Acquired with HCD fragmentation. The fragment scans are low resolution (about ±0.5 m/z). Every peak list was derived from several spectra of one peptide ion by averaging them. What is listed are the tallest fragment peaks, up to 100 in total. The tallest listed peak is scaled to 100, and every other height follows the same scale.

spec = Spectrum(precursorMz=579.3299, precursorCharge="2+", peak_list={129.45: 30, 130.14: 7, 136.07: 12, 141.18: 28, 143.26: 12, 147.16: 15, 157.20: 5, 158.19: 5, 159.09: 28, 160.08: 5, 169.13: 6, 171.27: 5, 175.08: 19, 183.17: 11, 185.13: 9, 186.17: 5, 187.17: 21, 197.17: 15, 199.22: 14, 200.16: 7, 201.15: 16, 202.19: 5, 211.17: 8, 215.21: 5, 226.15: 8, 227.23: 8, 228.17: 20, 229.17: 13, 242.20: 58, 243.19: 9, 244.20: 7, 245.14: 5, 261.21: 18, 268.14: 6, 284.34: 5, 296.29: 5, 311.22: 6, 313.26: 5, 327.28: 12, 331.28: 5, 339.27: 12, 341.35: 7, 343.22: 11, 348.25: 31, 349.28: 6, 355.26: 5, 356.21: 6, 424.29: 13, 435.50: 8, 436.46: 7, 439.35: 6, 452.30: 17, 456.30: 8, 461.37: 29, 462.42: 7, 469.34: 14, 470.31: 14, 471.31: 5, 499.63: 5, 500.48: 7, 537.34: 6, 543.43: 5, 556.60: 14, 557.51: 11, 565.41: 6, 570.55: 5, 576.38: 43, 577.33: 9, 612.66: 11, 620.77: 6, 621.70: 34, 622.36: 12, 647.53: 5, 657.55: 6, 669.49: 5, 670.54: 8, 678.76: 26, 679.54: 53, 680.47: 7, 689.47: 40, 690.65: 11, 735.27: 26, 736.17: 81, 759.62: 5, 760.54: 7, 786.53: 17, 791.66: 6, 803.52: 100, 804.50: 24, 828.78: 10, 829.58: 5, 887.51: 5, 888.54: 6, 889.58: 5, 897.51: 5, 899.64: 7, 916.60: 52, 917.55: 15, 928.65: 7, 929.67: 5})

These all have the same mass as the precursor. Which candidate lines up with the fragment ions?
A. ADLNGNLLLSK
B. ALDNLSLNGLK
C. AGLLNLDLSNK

AGLLNLDLSNK, labeled C.

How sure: 99%
What each peak is:
130.14,y1-NH3
147.16,y1
242.20,b3
261.21,y2
327.28,a4
331.28,y3-NH3
348.25,y3
355.26,b4
452.30,b5-NH3
461.37,y4
462.42,y4+i
469.34,b5
565.41,b6-NH3
576.38,y5
577.33,y5+i
669.49,a7
679.54,b7-H2O
689.47,y6
690.65,y6+i
803.52,y7
804.50,y7+i
897.51,b9
899.64,y8-NH3
916.60,y8
917.55,y8+i